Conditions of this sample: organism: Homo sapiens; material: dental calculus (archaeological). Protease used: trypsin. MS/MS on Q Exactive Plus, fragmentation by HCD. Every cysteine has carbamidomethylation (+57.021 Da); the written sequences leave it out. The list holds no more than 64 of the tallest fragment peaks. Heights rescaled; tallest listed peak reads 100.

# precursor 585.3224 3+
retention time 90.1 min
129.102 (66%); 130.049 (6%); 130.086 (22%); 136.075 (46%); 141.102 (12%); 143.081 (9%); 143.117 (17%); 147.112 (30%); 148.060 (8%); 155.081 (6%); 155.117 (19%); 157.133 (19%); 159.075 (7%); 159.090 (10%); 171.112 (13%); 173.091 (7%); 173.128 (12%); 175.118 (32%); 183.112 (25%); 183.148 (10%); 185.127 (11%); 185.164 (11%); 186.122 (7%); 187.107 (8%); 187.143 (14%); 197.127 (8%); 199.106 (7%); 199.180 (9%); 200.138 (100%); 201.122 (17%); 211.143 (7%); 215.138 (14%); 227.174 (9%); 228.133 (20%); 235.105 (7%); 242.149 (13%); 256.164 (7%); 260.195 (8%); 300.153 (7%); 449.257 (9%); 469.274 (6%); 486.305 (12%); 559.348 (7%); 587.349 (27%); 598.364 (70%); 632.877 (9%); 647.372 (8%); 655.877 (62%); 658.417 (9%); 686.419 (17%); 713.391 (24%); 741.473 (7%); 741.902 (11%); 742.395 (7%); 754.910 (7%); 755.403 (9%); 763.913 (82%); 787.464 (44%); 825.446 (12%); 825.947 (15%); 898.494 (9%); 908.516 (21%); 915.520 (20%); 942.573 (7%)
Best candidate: NITDDGRIQAALPTLR
Est. probability: 90%
Modifications: none
Calculated mass: 1752.9482 Da
Cleavages seen: 6 of 15
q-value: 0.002
Neutral mass: 1752.945 Da
Order taken from the database: N1-I2, G6-L12, P13-L15
Peak annotations:
175.118	y1
186.122	y3-H2O^2
200.138	a2
228.133	b2
256.164	internal-AAL
469.274	y4-NH3
486.305	y4
598.364	y11^2
655.877	y12^2
713.391	y13^2
754.910	y14-H2O^2
755.403	y14-NH3^2
763.913	y14^2